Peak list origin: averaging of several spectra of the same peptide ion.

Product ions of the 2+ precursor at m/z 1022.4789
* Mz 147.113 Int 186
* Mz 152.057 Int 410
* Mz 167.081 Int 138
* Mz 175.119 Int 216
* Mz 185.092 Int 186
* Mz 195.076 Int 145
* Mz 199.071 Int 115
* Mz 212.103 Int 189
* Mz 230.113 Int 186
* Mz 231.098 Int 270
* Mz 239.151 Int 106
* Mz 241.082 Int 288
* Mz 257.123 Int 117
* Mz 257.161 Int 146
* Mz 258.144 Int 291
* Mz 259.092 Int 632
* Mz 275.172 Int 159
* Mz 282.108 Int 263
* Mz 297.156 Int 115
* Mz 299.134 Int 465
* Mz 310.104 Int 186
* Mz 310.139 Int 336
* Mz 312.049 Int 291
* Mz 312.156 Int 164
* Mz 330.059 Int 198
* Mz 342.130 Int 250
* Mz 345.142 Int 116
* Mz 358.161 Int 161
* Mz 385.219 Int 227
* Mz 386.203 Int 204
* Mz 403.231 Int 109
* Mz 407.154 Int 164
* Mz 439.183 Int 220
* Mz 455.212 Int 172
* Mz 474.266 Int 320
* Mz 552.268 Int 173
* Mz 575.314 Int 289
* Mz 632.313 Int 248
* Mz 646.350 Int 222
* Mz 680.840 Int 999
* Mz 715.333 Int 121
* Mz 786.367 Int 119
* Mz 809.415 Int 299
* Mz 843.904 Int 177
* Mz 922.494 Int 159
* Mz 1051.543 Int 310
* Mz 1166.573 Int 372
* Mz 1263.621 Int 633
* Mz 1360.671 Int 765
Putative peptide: EEVPDNPPN[+0.9840]EIYATAQQK (0.99)
Chemical formula: C88H134N22O34
Calculated monoisotopic mass: 2042.9433 Da
Backbone bonds with an ion: 15 of 17
Protein match: Outer membrane protein assembly factor BamD (bamD, P0AC02)
Residues: 25-42
Taxon: Escherichia coli
Stretches of unproven order: D5-N6
Identified fragments: 147.11 y1, 212.10 int(NP), 231.10 a2, 241.08 b2-H2O, 257.12 int(QQ), 257.16 y2-H2O, 258.14 y2-NH3, 259.09 b2, 275.17 y2, 310.14 int(PPN[+0.9840]), 312.16 int(VPD), 342.13 int(PN[+0.9840]E), 358.16 b3, 385.22 y3-H2O, 386.20 y3-NH3, 403.23 y3, 439.18 int(PPN[+0.9840]E), 455.21 b4, 474.27 y4, 552.27 int(PPN[+0.9840]EI), 575.31 y5, 632.31 y11(2+), 646.35 y6, 680.84 y12(2+), 715.33 int(PPN[+0.9840]EIY), 786.37 y14-H2O(2+), 809.42 y7, 843.90 y15(2+), 922.49 y8, 1051.54 y9, 1166.57 y10, 1263.62 y11, 1360.67 y12

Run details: Organism: Escherichia coli. Fragmentation method: HCD.